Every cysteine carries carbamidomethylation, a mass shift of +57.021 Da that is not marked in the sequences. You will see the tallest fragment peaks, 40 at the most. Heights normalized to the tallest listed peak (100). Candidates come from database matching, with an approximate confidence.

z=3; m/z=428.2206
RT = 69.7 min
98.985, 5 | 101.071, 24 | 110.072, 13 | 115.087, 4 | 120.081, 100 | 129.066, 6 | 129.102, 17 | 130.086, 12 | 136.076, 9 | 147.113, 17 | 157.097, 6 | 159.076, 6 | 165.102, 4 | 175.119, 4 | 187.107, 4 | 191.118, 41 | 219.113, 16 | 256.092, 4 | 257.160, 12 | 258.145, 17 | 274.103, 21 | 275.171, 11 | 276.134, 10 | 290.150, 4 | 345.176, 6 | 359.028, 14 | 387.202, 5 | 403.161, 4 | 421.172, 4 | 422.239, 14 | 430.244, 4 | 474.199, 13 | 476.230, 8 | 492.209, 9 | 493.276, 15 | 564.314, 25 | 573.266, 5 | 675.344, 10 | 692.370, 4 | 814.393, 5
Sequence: AFTGDVQAAFQK (confidence 99%)
Chemical formula: C58H87N15O18; Calculated monoisotopic mass: 1281.6354 Da; Precursor error: +3.6 ppm; Bonds covered: 8 of 11; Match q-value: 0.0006; Observed mass: 1281.640 Da
Peaks accounted for: 101.071 (Imm-Q) | 120.081 (Imm-F) | 129.102 (y1-H2O) | 130.086 (y1-NH3) | 147.113 (y1) | 159.076 (TG internal) | 191.118 (a2) | 219.113 (b2) | 256.092 (TGD-H2O internal) | 257.160 (y2-H2O) | 258.145 (y2-NH3) | 274.103 (TGD internal) | 275.171 (y2) | 276.134 (FQ internal) | 290.150 (AAF internal) | 421.172 (FTGD internal) | 422.239 (y3) | 474.199 (b5-H2O) | 492.209 (b5) | 493.276 (y4) | 564.314 (y5) | 573.266 (b6-H2O) | 675.344 (y6-NH3) | 692.370 (y6)

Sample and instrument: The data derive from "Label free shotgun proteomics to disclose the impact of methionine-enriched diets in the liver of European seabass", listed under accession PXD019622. Species sampled: Dicentrarchus labrax. Conditions of this sample: material: liver; time: 85 days of feeding. Protease for the digest: trypsin. Spectra were acquired on Q Exactive.